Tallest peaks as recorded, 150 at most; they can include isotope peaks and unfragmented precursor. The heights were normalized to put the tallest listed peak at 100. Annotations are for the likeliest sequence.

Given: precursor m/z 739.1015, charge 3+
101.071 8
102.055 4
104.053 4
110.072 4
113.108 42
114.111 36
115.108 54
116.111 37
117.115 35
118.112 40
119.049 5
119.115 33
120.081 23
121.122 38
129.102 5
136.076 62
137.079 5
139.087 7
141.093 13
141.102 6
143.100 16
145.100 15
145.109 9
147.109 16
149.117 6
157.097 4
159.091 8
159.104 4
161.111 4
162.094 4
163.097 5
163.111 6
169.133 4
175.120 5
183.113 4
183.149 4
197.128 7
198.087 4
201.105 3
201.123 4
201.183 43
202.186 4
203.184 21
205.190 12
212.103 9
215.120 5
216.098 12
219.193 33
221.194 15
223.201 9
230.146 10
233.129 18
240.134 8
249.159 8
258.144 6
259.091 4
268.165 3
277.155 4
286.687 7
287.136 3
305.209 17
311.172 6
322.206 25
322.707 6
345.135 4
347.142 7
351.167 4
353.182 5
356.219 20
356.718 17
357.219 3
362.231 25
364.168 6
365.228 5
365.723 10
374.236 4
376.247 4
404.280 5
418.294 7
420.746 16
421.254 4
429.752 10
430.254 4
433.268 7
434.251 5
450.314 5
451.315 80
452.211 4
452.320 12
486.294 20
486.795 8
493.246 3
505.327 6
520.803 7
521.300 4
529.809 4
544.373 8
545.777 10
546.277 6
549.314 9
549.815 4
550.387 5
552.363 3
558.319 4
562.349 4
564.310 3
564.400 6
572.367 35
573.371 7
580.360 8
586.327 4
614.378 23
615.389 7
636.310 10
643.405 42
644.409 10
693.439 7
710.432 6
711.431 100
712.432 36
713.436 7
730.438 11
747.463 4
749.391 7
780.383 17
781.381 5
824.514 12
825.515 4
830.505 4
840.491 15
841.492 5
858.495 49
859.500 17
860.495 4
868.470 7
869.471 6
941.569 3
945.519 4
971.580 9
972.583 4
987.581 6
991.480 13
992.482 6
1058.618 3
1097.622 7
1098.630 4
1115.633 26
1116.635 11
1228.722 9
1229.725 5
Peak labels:
101.071 imm(Q)
113.108 tag reporter
114.111 tag reporter
115.108 tag reporter
116.111 tag reporter
117.115 tag reporter
118.112 tag reporter
119.115 tag reporter
121.122 tag reporter
136.076 imm(Y)
137.079 imm(Y) isotope
183.113 internal-IS-H2O
198.087 internal-SQ-H2O
201.123 internal-IS
216.098 internal-SQ
240.134 internal-ISG-H2O
249.159 internal-LY-CO
258.144 internal-ISG
277.155 internal-LY
287.136 internal-ASQ
305.209 cleaved tag
356.219 y_3++
356.718 y_3++ isotope
357.219 y_3++ 2nd isotope
362.231 b_1
451.315 y_1
452.320 y_1 isotope
544.373 a_3
572.367 b_3
573.371 b_3 isotope
614.378 y_2
643.405 b_4
644.409 b_4 isotope
711.431 y_3
712.432 y_3 isotope
713.436 y_3 2nd isotope
730.438 b_5
824.514 y_4
825.515 y_4 isotope
830.505 a_6
840.491 b_6-H2O
841.492 b_6-H2O isotope
858.495 b_6
859.500 b_6 isotope
971.580 b_7
972.583 b_7 isotope
987.581 y_5
1058.618 b_8
1097.622 b_9-H2O
1098.630 b_9-H2O isotope
1115.633 b_9
1116.635 b_9 isotope
1228.722 b_10
1229.725 b_10 isotope
Top hit: [iTRAQ8plex]-GPLASQISGLYLPYK[iTRAQ8plex]
P(correct): 99%
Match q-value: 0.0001
Organism: Homo sapiens
Observed mass: 2214.283 Da

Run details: Sampled organism(s): Homo sapiens. Tissue ground in liquid nitrogen, extracted in SDS/DTT/Tris buffer at 95 °C with sonication, tryptic digestion, iTRAQ labelling, LC-MS/MS on a Q Exactive. Recorded for this sample: material: uterosacral ligament connective tissue. Proteolysis: trypsin. The instrument was Q Exactive.